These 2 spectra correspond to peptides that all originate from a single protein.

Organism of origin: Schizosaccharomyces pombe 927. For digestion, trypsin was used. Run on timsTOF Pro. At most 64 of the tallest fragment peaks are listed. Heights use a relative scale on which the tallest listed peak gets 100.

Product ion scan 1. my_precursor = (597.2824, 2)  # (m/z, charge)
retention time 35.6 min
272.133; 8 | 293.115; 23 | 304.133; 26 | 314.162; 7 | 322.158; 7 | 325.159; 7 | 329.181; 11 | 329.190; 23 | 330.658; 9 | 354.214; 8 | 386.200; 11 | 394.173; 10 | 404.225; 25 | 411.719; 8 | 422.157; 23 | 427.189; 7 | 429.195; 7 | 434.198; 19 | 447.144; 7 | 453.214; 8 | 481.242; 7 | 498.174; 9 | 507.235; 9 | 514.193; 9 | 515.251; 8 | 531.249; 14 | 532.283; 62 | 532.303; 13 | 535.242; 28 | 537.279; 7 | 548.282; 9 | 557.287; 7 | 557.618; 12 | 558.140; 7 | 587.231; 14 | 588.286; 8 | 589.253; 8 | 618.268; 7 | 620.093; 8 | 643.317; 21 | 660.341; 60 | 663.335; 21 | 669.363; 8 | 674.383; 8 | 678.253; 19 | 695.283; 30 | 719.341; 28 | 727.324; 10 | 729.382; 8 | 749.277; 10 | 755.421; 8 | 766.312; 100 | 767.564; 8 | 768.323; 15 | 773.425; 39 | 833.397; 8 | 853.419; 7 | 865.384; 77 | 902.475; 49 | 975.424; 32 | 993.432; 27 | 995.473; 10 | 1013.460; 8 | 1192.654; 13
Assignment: SLQVAC(cam)TGDSR [99%]
Explained peaks:
* 434.198 = y4
* 535.242 = y5
* 695.283 = y6
* 766.312 = y7
* 865.384 = y8
* 993.432 = y9
* 329.181 = b3
* 678.253 = y6-NH3
* 749.277 = y7-NH3
* 975.424 = y9-H2O
* 588.286 = p-H2O++

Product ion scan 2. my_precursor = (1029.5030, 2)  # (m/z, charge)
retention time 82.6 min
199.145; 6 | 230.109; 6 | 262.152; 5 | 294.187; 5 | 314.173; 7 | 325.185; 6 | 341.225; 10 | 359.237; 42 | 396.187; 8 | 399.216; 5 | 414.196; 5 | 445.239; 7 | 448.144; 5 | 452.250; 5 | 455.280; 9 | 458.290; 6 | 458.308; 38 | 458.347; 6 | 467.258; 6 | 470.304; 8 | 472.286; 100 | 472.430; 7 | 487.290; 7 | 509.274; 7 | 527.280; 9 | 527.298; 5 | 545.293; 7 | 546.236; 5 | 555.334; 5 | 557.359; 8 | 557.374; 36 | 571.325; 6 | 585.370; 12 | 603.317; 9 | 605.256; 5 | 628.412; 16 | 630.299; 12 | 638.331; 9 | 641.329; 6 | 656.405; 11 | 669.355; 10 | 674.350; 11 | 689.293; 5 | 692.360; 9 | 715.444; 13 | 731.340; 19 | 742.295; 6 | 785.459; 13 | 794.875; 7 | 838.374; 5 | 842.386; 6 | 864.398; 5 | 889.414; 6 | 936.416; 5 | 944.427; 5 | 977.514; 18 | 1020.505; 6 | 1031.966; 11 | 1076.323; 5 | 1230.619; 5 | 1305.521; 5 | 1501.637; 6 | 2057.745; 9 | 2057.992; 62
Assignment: AVLGEC(cam)TPDGSWEAIPLSR [99%]
Explained peaks:
* 262.152 = y2
* 472.286 = y4
* 585.370 = y5
* 656.405 = y6
* 785.459 = y7
* 1230.619 = y11
* 794.875 = y14++
* 341.225 = b4
* 630.299 = b6
* 731.340 = b7
* 452.250 = b5-H2O
* 1020.505 = p-H2O++
* 2057.992 = p
* 314.173 = internal EAI

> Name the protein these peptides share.
Protein phosphatase 2C homolog C10F6.17c (SPAC10F6.17c, O14189).

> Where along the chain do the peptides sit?
SLQVACTGDSR (220-230), AVLGECTPDGSWEAIPLSR (231-249).

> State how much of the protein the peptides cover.
Of 444 residues, they cover 30 (7%).